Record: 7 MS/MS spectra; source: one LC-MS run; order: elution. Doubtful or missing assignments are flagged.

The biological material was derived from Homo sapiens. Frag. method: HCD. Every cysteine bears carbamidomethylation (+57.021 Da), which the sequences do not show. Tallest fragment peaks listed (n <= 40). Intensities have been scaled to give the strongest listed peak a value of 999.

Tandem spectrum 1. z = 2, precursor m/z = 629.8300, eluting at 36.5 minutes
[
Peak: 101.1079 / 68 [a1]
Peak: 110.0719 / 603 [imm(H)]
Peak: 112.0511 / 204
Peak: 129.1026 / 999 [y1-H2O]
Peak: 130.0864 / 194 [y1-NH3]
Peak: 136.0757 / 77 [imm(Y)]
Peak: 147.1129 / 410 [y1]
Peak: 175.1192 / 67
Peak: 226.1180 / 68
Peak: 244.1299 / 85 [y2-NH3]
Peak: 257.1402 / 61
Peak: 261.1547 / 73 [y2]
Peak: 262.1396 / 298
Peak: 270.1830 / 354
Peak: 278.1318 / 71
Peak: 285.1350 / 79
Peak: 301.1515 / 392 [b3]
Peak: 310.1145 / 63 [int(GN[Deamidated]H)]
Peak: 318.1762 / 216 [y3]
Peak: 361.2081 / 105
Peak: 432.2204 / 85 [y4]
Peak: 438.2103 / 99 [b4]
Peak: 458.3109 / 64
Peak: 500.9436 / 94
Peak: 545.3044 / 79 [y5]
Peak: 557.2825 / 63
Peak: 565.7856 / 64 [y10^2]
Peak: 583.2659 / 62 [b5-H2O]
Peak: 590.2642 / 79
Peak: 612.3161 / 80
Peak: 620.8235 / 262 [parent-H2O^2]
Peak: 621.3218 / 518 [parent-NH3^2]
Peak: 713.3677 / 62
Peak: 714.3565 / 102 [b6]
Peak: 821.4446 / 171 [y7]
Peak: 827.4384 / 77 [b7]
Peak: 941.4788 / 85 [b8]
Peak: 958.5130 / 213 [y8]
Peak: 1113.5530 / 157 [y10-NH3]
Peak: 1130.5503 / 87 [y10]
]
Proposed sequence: KGN[Deamidated]HYILNGNK
Estimated probability: 99%
Other possibilities: none close
Protein: Isovaleryl-CoA dehydrogenase, mitochondrial (IVD, P26440)
Observed mass: 1257.645 Da

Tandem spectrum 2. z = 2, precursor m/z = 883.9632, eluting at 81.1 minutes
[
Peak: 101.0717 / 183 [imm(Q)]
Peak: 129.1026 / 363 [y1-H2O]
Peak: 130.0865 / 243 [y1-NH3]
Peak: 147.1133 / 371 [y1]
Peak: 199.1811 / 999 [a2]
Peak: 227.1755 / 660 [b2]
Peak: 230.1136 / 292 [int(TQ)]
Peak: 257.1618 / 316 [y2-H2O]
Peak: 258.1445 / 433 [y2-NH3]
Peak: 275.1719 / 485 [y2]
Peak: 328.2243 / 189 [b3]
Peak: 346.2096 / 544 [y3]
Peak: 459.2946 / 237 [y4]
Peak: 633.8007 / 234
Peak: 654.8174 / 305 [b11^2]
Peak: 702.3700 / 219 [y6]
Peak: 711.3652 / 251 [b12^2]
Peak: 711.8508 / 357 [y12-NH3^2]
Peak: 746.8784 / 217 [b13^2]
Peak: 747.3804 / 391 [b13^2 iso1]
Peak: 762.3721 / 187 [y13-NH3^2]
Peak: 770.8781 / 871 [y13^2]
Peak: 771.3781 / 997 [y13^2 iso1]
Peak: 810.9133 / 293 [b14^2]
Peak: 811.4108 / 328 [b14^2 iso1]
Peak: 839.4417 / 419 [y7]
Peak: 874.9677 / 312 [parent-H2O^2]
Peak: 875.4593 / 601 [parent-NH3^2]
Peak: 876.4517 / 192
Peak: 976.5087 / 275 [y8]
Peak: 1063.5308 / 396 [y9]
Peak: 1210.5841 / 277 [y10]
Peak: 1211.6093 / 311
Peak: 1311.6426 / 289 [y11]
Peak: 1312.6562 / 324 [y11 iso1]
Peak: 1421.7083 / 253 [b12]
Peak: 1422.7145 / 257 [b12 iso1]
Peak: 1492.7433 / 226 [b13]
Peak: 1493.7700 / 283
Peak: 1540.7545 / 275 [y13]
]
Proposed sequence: LITQTFSHHN[Deamidated]QLAQK
Estimated probability: 50%
Other possibilities: LITQTFSHHNQ[Deamidated]LAQK (45%)
Protein: Nuclear migration protein nudC (NUDC, Q9Y266)
Observed mass: 1765.912 Da

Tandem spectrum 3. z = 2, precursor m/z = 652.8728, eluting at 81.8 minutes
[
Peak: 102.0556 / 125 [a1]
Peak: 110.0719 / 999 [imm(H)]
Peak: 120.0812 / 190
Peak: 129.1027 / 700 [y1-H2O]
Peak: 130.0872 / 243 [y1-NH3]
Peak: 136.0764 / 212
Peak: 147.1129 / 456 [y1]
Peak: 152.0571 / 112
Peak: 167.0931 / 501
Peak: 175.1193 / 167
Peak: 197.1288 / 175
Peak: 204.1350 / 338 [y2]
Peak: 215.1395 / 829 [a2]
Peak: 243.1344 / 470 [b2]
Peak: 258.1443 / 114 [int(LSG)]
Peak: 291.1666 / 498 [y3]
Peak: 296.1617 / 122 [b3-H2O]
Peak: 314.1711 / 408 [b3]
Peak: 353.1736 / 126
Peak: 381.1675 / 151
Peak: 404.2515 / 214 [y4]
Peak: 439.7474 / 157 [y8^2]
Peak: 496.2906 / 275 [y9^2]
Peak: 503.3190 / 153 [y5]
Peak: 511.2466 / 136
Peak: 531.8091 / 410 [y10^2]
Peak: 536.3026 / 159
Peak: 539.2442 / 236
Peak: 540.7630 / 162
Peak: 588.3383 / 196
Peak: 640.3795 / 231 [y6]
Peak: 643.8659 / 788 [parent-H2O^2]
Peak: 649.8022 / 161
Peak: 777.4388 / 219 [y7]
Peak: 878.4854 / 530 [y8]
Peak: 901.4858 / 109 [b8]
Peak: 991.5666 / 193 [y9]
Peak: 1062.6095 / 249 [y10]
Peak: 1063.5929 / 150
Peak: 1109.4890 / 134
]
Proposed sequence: Q[Deamidated]LAITHHVLSGK
Estimated probability: 99%
Other possibilities: none close
Protein: UPF0696 protein C11orf68 (C11orf68, Q9H3H3)
Observed mass: 1303.731 Da

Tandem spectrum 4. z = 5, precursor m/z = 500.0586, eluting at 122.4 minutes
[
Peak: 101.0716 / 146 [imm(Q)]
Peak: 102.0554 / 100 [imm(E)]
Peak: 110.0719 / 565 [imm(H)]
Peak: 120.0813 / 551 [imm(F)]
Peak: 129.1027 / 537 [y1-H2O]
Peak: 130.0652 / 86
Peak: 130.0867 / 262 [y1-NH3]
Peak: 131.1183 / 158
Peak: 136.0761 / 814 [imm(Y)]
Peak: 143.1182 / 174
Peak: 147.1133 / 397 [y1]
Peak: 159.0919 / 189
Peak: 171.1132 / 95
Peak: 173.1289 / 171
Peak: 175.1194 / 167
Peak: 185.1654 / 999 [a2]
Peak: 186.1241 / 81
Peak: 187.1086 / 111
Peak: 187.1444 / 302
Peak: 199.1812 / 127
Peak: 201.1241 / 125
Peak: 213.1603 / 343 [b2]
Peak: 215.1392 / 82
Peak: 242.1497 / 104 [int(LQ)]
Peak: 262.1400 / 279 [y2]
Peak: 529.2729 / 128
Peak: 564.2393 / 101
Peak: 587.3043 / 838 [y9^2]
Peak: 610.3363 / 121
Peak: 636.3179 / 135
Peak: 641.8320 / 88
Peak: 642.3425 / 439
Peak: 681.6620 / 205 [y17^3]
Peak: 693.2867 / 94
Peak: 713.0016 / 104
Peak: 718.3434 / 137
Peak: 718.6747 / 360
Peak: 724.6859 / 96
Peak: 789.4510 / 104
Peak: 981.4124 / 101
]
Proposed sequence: IVLQNGAHEVFN[Deamidated]HREVNYIDK
Estimated probability: 50%
Other possibilities: IVLQN[Deamidated]GAHEVFNHREVNYIDK (30%); anything else (20%)
Observed mass: 2495.257 Da

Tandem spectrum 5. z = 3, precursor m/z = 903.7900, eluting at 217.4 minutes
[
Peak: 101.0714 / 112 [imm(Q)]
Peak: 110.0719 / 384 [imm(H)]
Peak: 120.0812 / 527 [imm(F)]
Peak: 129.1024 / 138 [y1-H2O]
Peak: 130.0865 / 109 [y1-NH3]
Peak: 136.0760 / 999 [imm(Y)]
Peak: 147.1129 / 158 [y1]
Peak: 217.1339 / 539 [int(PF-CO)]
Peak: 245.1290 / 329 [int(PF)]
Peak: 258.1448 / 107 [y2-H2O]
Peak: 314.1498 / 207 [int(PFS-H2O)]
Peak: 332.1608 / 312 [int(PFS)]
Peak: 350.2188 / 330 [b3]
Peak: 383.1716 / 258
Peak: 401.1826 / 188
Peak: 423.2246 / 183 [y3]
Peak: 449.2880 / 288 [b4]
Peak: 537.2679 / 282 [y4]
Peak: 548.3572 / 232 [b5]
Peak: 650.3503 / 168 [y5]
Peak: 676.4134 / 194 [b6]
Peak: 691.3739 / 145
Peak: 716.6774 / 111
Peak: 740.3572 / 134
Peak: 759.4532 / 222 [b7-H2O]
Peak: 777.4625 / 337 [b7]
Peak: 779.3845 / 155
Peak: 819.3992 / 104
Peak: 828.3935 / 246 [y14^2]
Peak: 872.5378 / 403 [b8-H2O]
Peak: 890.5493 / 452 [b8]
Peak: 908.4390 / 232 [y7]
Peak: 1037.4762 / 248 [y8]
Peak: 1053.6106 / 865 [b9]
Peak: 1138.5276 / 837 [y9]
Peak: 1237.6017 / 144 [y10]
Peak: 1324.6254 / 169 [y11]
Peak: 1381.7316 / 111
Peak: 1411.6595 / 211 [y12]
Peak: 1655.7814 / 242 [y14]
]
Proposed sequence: VLHVVQTLYPFSSVTEEELNFEK as its M+1 isotope
Estimated probability: 90%
Other possibilities: none close
Protein: Cytoplasmic protein NCK2 (NCK2, O43639)
Observed mass: 2708.348 Da (M+1 peak)

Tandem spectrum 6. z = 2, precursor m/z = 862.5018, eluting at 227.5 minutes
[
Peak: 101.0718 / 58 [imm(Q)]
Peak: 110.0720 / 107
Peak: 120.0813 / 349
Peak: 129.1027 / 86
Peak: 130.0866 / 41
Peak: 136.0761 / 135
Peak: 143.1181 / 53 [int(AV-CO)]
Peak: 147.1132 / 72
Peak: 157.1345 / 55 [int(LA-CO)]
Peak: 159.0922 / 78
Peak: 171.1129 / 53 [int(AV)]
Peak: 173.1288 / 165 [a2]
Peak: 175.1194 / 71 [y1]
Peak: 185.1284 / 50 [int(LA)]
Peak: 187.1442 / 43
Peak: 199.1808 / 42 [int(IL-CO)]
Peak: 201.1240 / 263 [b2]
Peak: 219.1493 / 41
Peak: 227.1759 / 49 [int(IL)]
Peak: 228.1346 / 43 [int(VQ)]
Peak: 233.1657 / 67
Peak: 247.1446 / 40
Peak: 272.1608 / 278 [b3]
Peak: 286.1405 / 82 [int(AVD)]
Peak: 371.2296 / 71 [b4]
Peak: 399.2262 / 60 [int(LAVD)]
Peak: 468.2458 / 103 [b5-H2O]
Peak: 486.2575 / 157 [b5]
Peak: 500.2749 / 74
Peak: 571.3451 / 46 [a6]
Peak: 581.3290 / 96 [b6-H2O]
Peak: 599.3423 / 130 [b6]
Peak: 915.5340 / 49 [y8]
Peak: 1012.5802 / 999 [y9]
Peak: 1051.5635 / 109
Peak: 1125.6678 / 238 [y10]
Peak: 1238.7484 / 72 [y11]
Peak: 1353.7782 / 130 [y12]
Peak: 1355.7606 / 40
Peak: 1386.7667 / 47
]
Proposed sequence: SLAVDILPSAIEVQLR
Estimated probability: 99%
Other possibilities: none close
Protein: Chondroitin sulfate proteoglycan 4 (CSPG4, Q6UVK1)
Observed mass: 1722.989 Da

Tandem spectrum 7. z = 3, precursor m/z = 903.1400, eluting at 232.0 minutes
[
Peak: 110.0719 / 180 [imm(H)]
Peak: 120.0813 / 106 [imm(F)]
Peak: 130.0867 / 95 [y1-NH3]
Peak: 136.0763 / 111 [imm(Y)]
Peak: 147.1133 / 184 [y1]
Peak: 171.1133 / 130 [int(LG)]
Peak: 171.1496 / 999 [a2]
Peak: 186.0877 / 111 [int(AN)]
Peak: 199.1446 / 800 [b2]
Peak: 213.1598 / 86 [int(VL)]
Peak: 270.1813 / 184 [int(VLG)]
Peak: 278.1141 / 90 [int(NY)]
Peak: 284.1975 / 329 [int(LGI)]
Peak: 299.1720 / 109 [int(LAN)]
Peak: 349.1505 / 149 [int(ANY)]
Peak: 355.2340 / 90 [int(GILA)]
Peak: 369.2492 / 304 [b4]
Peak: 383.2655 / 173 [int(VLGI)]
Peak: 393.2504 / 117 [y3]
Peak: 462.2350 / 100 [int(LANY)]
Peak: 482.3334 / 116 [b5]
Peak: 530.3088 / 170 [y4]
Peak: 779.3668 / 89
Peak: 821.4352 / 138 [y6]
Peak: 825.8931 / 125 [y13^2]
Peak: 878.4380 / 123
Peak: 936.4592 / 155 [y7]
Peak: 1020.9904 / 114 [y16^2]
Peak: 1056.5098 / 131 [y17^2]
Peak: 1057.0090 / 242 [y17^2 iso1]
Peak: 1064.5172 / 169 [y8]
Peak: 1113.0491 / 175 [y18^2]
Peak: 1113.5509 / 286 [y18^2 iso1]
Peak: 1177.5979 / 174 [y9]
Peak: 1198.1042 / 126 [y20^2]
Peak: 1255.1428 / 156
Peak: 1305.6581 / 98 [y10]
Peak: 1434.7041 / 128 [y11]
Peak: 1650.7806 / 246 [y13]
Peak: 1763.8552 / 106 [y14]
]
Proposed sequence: VVLGILANYLSEEQLQDYQHFVK as its M+1 isotope
Estimated probability: 90%
Other possibilities: none close
Protein: Protein Shroom3 (SHROOM3, Q8TF72)
Observed mass: 2706.398 Da (M+1 peak)